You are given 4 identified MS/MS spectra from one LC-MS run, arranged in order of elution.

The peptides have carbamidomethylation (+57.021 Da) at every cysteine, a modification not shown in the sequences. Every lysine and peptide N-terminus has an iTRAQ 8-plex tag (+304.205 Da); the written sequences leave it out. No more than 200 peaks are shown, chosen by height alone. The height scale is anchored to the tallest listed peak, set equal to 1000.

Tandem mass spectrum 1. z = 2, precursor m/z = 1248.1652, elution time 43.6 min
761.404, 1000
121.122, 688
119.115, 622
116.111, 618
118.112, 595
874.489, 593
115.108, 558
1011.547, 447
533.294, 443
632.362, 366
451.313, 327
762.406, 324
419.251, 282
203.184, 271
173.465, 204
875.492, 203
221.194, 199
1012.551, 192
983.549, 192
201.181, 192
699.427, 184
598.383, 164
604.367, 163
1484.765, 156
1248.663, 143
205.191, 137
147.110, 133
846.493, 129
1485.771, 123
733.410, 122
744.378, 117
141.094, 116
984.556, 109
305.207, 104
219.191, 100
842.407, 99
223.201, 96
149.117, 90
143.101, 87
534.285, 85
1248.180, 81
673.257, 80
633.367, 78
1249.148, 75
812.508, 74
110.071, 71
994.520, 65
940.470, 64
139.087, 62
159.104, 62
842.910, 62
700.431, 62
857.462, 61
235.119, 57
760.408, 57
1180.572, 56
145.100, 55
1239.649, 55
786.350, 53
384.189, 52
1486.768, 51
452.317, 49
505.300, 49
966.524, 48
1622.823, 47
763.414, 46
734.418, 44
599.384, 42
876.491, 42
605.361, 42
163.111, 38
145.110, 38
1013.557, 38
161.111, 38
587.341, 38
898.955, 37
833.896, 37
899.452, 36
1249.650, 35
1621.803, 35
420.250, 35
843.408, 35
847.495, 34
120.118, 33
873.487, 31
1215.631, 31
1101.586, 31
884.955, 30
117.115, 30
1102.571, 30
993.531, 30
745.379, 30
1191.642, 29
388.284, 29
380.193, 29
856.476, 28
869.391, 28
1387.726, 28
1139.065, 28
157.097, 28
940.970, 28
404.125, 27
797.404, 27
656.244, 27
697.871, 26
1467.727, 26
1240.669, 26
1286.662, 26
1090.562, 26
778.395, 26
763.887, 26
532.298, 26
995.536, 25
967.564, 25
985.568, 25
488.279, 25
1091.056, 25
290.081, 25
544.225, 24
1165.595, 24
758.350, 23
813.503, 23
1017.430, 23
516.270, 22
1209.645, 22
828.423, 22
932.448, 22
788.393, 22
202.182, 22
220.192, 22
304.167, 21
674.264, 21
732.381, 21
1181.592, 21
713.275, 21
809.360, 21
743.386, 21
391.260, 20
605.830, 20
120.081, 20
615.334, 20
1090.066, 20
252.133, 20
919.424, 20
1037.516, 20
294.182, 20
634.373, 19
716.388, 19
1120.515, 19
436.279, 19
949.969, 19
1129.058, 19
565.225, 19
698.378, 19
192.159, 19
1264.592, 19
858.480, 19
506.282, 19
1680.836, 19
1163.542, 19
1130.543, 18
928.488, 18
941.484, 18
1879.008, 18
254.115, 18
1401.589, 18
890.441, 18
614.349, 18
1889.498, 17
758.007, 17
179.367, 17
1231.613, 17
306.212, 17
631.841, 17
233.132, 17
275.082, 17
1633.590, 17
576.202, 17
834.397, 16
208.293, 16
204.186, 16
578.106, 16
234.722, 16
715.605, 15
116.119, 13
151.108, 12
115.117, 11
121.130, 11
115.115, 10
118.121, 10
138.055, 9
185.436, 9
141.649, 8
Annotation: y1 +K 451.313 | y2 +F 598.383 | y3 +T 699.427 | y4 +I 812.508 | y6 +CE 1101.586 | y7 +N 1215.631 | y8 +A 1286.662 | y9 +T 1387.726 | y10 +P 1484.765 | y11 +H 1621.803 | b1 +N 419.251 | b2 +N 533.294 | b3 +V 632.362 | b4 +E 761.404 | b5 +I 874.489 | b6 +H 1011.547 | b8 +PT 1209.645 | b10^2 +AN 697.871 | b12^2 +CE 842.407 | b13^2 +I 898.955 | y10-NH3 1467.727 | b2-NH3 516.270 | b3-H2O 614.349 | b3-NH3 615.334 | b4-H2O 743.386 | b4-NH3 744.378 | b5-H2O 856.476 | b5-NH3 857.462 | b6-H2O 993.531 | b6-NH3 994.520 | b8-H2O 1191.642 | b9-H2O^2 631.841 | b12-NH3^2 833.896 | b13-NH3^2 890.441 | b14-H2O^2 940.470 | a1 391.260 | a2 505.300 | a3 604.367 | a4 733.410 | a5 846.493 | a6 983.549 | parent-NH3^2 1239.649 | int(HP) 235.119 | int(CE) 290.081 | int(EIH) 380.193 | int(PTANCE) 673.257 | imm H 110.071 | tag reporter 115.108 | tag reporter 115.115 | tag reporter 115.117 | tag reporter 116.111 | tag reporter 116.119 | tag reporter 117.115 | tag reporter 118.112 | tag reporter 118.121 | tag reporter 119.115 | tag reporter 120.118 | tag reporter 121.122 | y1 13C 452.317 | y2 13C 599.384 | b3 13C 633.367 | b3 13C2 634.373 | int(PTANCE) 13C 674.264 | b10^2 13C 698.378 | y3 13C 700.431 | a4 13C 734.418 | b4-NH3 13C 745.379 | b4 13C 762.406 | b4 13C2 763.414 | b12-NH3^2 13C 834.397 | b12^2 13C 842.910 | b12^2 13C2 843.408 | a5 13C 847.495 | b5 13C 875.492 | b5 13C2 876.491 | b13^2 13C 899.452 | b14-H2O^2 13C 940.970 | a6 13C 984.556 | a6 13C2 985.568 | b6 13C 1012.551 | b6 13C2 1013.557 | y10 13C 1485.771 | y10 13C2 1486.768
Top candidate: NNVEIHPTANCEITFK
Confidence in the match: almost certain

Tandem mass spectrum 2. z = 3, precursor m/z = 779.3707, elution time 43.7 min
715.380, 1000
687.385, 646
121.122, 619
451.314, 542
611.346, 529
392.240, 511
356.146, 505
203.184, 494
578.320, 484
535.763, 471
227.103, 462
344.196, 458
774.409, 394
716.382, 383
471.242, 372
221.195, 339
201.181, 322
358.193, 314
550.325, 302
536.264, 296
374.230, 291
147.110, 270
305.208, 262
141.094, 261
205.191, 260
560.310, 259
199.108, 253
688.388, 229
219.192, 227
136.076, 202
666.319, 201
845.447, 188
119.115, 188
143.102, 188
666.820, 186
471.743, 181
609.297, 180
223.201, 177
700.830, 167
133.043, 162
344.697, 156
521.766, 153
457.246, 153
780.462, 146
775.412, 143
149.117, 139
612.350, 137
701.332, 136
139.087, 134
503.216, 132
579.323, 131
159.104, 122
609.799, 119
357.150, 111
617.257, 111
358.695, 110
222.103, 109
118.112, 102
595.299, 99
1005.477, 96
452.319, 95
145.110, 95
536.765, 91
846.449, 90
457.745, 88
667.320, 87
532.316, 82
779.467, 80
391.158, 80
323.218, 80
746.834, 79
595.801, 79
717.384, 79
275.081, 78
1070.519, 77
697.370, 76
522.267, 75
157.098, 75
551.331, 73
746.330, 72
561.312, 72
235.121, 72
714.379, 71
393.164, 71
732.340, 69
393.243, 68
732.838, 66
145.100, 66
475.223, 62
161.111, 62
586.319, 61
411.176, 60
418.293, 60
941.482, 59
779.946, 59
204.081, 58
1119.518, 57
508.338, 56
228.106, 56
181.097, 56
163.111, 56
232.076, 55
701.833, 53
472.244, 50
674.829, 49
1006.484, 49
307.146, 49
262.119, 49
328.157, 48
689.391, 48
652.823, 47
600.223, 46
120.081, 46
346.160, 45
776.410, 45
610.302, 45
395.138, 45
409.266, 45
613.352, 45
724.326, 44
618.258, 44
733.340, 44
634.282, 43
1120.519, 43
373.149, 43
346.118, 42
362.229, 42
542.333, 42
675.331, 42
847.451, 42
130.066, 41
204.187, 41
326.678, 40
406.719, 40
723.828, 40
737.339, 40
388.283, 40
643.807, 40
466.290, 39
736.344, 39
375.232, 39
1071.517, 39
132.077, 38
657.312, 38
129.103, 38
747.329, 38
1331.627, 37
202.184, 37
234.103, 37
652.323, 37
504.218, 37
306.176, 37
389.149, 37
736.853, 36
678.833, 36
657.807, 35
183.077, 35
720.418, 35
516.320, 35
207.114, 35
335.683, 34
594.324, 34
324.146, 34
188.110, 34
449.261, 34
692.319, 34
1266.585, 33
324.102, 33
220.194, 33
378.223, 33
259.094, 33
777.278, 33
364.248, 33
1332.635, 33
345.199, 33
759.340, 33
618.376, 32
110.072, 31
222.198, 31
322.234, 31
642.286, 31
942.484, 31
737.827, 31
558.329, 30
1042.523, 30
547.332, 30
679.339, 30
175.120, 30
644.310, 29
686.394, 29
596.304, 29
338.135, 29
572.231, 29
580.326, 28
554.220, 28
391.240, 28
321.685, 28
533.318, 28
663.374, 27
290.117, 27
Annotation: y1 +K 451.314 | y2 +C 611.346 | y2^2 306.176 | y3 +Y 774.409 | y4 +A 845.447 | y5 +C 1005.477 | y6 +N 1119.518 | y7 +F 1266.585 | b1 +S 392.240 | b2 +W 578.320 | b3 +H 715.380 | b3^2 358.193 | b4^2 +P 406.719 | b5 +E 941.482 | b5^2 471.242 | b6 +E 1070.519 | b6^2 535.763 | b7^2 +F 609.297 | b8 +N 1331.627 | b8^2 666.319 | b9^2 +C 746.330 | y2-NH3 594.324 | b2-H2O 560.310 | b3-H2O 697.370 | b8-H2O^2 657.312 | b9-NH3^2 737.827 | a1 364.248 | a2 550.325 | a3 687.385 | a6 1042.523 | int(PE-CO) 199.108 | int(CA-CO) 204.081 | int(PE) 227.103 | int(CA) 232.076 | int(EE) 259.094 | int(FN) 262.119 | int(NC) 275.081 | int(YC) 324.102 | int(WH) 324.146 | int(PEE-H2O) 338.135 | int(NCA) 346.118 | int(PEE) 356.146 | int(EFN-H2O) 373.149 | int(EFN) 391.158 | int(CAY) 395.138 | int(PEEF) 503.216 | int(PEEFN) 617.257 | imm H 110.072 | imm C(cam) 133.043 | imm Y 136.076 | tag reporter 118.112 | tag reporter 119.115 | tag reporter 121.122 | int(PE) 13C 228.106 | int(PEE) 13C 357.150 | b3^2 13C 358.695 | b1 13C 393.243 | y1 13C 452.319 | b5^2 13C 471.743 | b5^2 13C2 472.244 | int(PEEF) 13C 504.218 | b6^2 13C 536.264 | b6^2 13C2 536.765 | a2 13C 551.331 | b2-H2O 13C 561.312 | b2 13C 579.323 | b2 13C2 580.326 | b7^2 13C 609.799 | b7^2 13C2 610.302 | y2 13C 612.350 | y2 13C2 613.352 | int(PEEFN) 13C 618.258 | b8^2 13C 666.820 | b8^2 13C2 667.320 | a3 13C 688.388 | a3 13C2 689.391 | b3 13C 716.382 | b3 13C2 717.384 | b9^2 13C 746.834 | b9^2 13C2 747.329 | y3 13C 775.412 | y3 13C2 776.410 | y4 13C 846.449 | y4 13C2 847.451 | b5 13C 942.484 | y5 13C 1006.484 | b6 13C 1071.517 | y6 13C 1120.519 | b8 13C 1332.635
Top candidate: SWHPEEFNCAYCK
Confidence in the match: almost certain

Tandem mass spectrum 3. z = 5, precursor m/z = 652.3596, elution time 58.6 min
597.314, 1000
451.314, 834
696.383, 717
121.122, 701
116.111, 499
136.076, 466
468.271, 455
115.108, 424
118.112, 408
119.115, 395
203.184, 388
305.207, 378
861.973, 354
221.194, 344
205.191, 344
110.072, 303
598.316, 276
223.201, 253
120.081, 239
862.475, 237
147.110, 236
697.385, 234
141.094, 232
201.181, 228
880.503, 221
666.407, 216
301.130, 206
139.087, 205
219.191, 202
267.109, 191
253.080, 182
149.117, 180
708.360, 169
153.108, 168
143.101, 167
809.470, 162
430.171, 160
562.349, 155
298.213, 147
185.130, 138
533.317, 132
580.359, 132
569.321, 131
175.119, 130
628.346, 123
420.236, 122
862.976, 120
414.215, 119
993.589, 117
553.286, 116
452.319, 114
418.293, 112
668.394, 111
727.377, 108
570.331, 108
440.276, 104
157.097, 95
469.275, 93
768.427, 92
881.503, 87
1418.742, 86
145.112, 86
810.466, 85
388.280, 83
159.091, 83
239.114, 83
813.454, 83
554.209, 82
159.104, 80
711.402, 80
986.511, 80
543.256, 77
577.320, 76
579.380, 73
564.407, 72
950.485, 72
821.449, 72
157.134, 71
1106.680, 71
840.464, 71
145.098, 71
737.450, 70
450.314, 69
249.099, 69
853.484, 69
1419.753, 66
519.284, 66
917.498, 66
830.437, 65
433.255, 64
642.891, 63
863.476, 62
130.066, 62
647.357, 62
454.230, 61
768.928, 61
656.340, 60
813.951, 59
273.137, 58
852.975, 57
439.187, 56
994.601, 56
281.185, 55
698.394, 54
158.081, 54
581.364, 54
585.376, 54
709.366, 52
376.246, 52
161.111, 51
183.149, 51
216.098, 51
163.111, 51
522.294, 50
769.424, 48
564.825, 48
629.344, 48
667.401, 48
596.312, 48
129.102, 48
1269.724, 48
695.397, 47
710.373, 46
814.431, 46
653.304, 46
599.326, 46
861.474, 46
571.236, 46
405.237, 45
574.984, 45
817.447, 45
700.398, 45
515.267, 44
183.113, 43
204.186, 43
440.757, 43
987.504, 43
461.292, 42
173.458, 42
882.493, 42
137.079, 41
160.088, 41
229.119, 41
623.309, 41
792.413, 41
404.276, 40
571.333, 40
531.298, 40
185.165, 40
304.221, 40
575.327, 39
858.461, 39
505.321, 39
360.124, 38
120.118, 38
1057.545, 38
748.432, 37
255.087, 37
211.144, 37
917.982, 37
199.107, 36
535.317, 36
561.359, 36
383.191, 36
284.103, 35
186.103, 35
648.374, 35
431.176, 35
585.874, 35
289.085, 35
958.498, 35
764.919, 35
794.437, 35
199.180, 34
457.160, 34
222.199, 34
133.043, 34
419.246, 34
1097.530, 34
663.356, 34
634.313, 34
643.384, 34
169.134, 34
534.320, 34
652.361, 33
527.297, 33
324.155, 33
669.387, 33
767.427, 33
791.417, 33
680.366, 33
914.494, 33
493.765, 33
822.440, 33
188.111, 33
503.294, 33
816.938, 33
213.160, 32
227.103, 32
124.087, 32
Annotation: y1 +K 451.314 | y2 +Q 579.380 | y3 +S 666.407 | y4 +A 737.450 | y5^2 +K 585.376 | y6^2 +D 642.891 | y7^2 +D 700.398 | y8^2 +E 764.919 | y9^2 +P 813.454 | y10^2 +P 861.973 | y10^3 574.984 | b1 +Y 468.271 | b2 +E 597.314 | b3 +V 696.383 | b4 +L 809.470 | b5 +A 880.503 | b6 +L 993.589 | b7 +L 1106.680 | b8 +Y 1269.724 | b10^2 +HE 768.427 | b11^2 +P 816.938 | y2-NH3 562.349 | y10-H2O^2 852.975 | y11-H2O^2 917.498 | y11-NH3^2 917.982 | y12-NH3^2 986.511 | a1 440.276 | a2 569.321 | a3 668.394 | parent^5 652.361 | int(LA-CO) 157.134 | int(LA) 185.130 | int(VL-CO) 185.165 | int(EP-CO) 199.107 | int(VL) 213.160 | int(SQ) 216.098 | int(EP) 227.103 | int(EV) 229.119 | int(HE-CO) 239.114 | int(HE-H2O) 249.099 | int(HE) 267.109 | int(LAL) 298.213 | int(YH) 301.130 | int(EPP) 324.155 | int(LYH) 414.215 | int(YHE) 430.171 | int(LLYH) 527.297 | int(LYHE) 543.256 | int(PPEDD) 554.209 | int(DDK) 663.356 | imm H 110.072 | imm Y 136.076 | tag reporter 115.108 | tag reporter 116.111 | tag reporter 118.112 | tag reporter 119.115 | tag reporter 120.118 | tag reporter 121.122 | imm Y 13C 137.079 | int(YHE) 13C 431.176 | y1 13C 452.319 | b1 13C 469.275 | y5^2 13C 585.874 | b2 13C 598.316 | b3 13C 697.385 | b3 13C2 698.394 | b10^2 13C 768.928 | b10^2 13C2 769.424 | b4 13C 810.466 | y9^2 13C 813.951 | b11^2 13C 817.447 | y10-H2O^2 13C 853.484 | y10^2 13C 862.475 | y10^2 13C2 862.976 | y10^2 13C3 863.476 | b5 13C 881.503 | b6 13C 994.601
Top candidate: YEVLALLYHEPPEDDKASQK
Confidence in the match: almost certain

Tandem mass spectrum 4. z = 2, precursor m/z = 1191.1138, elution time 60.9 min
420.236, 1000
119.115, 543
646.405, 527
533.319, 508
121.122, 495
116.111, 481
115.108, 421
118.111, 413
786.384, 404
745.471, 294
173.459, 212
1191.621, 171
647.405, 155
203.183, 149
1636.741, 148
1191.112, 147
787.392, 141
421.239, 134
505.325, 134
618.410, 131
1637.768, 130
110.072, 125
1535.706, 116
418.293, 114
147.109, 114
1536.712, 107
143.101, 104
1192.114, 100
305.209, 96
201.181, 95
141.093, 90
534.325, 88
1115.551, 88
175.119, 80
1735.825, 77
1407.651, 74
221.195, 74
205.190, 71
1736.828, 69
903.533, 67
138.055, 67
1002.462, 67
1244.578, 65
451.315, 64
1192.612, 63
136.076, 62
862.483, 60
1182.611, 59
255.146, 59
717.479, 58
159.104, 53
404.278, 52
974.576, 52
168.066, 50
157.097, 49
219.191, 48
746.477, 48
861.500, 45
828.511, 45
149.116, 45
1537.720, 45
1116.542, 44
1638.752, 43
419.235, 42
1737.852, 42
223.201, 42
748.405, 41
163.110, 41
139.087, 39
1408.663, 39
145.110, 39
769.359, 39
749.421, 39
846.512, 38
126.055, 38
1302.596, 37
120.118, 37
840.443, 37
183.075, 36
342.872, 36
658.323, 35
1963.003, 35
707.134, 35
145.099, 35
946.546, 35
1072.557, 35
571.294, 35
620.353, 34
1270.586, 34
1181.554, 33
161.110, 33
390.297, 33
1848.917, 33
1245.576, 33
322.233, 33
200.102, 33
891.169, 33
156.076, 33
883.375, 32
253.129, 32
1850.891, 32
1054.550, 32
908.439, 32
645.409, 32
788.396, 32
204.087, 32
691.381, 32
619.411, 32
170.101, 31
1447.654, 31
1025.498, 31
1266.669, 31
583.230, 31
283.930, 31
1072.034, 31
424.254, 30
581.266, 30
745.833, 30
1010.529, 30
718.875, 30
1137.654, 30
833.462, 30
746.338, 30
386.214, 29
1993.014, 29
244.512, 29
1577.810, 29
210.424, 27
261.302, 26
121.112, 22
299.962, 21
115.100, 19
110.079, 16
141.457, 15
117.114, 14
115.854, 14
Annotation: y1 +R 175.119 | y4 +GGP 386.214 | y7 +GGA 571.294 | y8 +S 658.323 | y9 +Q 786.384 | y11 +TD 1002.462 | y12 +I 1115.551 | y13 +E 1244.578 | y14 +Y 1407.651 | y16 +GA 1535.706 | y17 +T 1636.741 | y18 +V 1735.825 | y19 +L 1848.917 | b1 +D 420.236 | b2 +L 533.319 | b3 +L 646.405 | b4 +V 745.471 | b5 +T 846.512 | b6 +G 903.533 | b7 +A 974.576 | b8 +Y 1137.654 | b9 +E 1266.669 | y2-NH3 255.146 | y9-NH3 769.359 | b5-H2O 828.511 | b12-H2O 1577.810 | b15-NH3 1850.891 | a2 505.325 | a3 618.410 | a4 717.479 | parent-NH3^2 1182.611 | parent^2 1191.112 | imm Y 136.076 | tag reporter 115.108 | tag reporter 116.111 | tag reporter 117.114 | tag reporter 118.111 | tag reporter 119.115 | tag reporter 120.118 | tag reporter 121.112 | tag reporter 121.122 | b1 13C 421.239 | b2 13C 534.325 | a3 13C 619.411 | b3 13C 647.405 | b4 13C 746.477 | y9 13C 787.392 | y9 13C2 788.396 | parent^2 13C 1191.621 | parent^2 13C2 1192.114 | parent^2 13C3 1192.612 | y13 13C 1245.576 | y14 13C 1408.663 | y16 13C 1536.712 | y16 13C2 1537.720 | y18 13C 1736.828
Top candidate: DLLVTGAYEITDQSGGAGGPR
Confidence in the match: almost certain

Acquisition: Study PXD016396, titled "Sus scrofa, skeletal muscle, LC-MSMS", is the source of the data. Derived from Sus scrofa domesticus. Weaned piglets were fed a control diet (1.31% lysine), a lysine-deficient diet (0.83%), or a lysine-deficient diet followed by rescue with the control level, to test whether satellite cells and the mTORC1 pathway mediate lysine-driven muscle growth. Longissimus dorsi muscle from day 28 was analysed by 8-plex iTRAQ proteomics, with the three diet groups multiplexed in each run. Conditions of this sample: run type: fraction series; strain: Duroc x Landrace x Large White crossbred; material: longissimus dorsi skeletal muscle; multiplexed diets: control (1.31% lysine), lysine deficiency (0.83% lysine), lysine rescue, pooled reference; fraction: 14. Digest: trypsin. Instrument: Orbitrap Fusion; fragmentation: HCD.